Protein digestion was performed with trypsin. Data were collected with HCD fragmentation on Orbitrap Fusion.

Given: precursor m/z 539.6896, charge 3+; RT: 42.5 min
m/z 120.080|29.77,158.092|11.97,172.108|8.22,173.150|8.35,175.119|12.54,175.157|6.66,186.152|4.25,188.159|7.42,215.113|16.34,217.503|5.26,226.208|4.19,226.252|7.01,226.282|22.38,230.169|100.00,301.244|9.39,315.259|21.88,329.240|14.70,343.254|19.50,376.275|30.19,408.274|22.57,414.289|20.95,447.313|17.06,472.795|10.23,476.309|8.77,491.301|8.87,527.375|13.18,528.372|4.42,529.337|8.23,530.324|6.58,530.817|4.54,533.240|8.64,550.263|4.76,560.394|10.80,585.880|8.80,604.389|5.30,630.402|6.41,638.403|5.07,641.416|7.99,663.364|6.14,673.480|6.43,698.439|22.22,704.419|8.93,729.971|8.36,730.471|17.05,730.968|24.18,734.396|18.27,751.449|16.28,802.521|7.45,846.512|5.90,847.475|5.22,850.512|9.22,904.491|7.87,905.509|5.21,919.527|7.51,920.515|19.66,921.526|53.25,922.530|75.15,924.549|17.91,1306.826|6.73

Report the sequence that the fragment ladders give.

The 3+ precursor ion, m/z 539.6896, has neutral mass 1616.047 Da.

y ions, from the C-terminus, starting at water plus a proton (19.018):
y1 376.275: +357.257 = K(+229.16)
y2 447.313: +71.038 = A
y3 560.394: +113.081 = L/I
y4 673.480: +113.086 = L/I
y5 802.521: +129.041 = E
Subtract the last y ion from the whole peptide (MH+): 814.53 = an unread stretch

These steps get as far as <814.53>ELLAK[TMT6plex], leaving the gaps open. L = Leu or Ile.

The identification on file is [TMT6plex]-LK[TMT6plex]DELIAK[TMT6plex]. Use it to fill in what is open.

The gap of 814.53 is [TMT6plex]-LK[TMT6plex]D, calculated 814.532.
The whole peptide comes to 1616.048 Da, against 1616.047 measured.

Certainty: very strong
Annotated peaks: 376.275 = y1 | 447.313 = y2 | 560.394 = y3 | 673.480 = y4 | 802.521 = y5 | 343.254 = b1 | 408.274 = b3++ | 472.795 = b4++ | 529.337 = b5++ | 585.880 = b6++ | 315.259 = a1 | 230.169 = tag ion